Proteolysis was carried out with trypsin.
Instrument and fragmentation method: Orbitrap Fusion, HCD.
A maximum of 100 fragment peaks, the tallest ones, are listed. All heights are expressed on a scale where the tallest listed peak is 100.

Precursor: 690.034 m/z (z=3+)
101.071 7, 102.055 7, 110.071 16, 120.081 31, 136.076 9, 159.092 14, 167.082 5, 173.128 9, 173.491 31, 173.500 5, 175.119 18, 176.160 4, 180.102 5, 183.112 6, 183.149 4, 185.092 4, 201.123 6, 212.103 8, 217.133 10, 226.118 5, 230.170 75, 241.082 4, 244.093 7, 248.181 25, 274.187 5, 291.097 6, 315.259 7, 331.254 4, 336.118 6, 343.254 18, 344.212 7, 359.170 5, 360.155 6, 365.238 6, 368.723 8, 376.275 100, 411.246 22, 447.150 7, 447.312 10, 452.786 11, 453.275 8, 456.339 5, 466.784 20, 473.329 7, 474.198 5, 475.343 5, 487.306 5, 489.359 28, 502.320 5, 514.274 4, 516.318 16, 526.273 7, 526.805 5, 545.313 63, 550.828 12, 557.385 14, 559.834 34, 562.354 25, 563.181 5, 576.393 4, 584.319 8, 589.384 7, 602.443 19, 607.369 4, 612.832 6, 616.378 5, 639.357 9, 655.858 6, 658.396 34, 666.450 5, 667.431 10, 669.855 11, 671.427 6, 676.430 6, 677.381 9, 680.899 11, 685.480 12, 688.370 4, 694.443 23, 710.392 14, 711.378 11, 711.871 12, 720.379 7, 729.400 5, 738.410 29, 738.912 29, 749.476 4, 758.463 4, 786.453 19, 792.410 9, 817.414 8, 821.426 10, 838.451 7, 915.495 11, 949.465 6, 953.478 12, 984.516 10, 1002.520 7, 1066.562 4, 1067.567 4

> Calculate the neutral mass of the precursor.
The neutral mass is 2067.080 Da, from (m/z − 1.00728) × 3.

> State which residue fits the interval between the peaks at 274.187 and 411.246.
With a residue mass of 137.059, histidine (H) matches the gap of 137.059.

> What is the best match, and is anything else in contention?
(+229.16)-LSDLQESLDQALDHVR [99%]

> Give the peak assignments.
101.07,immonium Q
102.06,immonium E
110.07,immonium H
175.12,y1
230.17,intact tag
274.19,y2
315.26,a1
343.25,b1
411.25,y3
526.27,y4
545.31,b3
639.36,y5
658.40,b4
710.39,y6
758.46,a5
786.45,b5
821.43,y7-NH3
838.45,y7
915.50,b6
953.48,y8
984.52,b7-H2O
1002.52,b7
1066.56,y9
1067.57,y9+i

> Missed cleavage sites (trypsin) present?
Count: 0.

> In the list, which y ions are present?
y1, y2, y3, y4, y5, y6, y7, y8 and y9.